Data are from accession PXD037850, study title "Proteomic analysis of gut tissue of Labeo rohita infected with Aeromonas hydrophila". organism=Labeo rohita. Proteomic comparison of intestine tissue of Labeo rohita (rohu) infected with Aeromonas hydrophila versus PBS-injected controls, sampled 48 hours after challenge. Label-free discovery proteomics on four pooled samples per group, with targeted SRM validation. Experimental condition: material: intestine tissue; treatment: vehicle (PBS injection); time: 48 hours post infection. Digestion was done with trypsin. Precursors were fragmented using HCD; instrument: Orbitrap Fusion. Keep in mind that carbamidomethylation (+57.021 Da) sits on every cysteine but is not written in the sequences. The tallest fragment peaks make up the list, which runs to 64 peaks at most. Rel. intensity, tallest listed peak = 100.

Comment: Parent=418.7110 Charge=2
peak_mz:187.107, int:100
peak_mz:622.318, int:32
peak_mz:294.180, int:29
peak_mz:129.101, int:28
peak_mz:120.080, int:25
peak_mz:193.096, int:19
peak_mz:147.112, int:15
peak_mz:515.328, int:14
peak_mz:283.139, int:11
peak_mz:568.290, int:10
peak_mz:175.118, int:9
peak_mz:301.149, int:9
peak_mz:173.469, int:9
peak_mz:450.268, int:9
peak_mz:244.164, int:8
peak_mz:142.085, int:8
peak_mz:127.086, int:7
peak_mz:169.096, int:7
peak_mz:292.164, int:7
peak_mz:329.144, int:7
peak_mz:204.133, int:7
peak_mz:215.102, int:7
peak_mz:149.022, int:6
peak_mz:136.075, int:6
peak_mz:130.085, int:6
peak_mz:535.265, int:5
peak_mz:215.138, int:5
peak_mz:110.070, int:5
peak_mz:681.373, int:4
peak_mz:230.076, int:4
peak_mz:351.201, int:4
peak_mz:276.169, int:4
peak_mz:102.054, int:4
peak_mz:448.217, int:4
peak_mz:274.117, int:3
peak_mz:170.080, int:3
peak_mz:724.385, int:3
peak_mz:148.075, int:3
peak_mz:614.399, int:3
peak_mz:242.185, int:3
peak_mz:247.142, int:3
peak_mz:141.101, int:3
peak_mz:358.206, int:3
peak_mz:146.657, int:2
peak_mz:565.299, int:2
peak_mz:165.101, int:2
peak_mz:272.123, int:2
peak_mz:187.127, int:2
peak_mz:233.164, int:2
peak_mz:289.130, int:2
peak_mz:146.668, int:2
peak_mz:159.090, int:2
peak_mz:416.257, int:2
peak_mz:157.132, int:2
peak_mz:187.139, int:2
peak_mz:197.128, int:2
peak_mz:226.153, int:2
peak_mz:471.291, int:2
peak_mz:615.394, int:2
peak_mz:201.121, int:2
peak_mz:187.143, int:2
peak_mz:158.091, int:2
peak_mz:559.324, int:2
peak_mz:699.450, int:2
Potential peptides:
1. DVGDGVFK: confident
Theoretical neutral mass: 835.4076 Da
Intensity explained: 54%
Backbone bonds with an ion: 5 of 7
Precursor neutral mass: 835.407 Da
Order not fixed by the main ion series: D1-V2, G5-V6
Peak identities:
120.08,immonium F
129.10,y1-H2O
130.09,y1-NH3
147.11,y1
187.11,a2
215.10,b2
230.08,int GDG
247.14,int VF
272.12,b3
276.17,y2-H2O
294.18,y2
329.14,int VGDG
450.27,y4
565.30,y5
622.32,y6